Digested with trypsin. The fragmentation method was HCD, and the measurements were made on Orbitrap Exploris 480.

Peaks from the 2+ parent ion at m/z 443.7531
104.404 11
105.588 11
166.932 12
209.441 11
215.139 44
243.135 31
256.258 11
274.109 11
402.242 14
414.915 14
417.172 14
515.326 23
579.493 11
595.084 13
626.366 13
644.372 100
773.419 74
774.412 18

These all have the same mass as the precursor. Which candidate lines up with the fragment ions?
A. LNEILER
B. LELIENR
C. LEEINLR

C, namely LEEINLR. Ion types: b and y; matched: 1 for A, 3 for B and 5 for C.

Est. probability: 0.99
Labelled peaks:
215.14: a2
243.14: b2
402.24: y3
515.33: y4
626.37: y5-H2O
644.37: y5
773.42: y6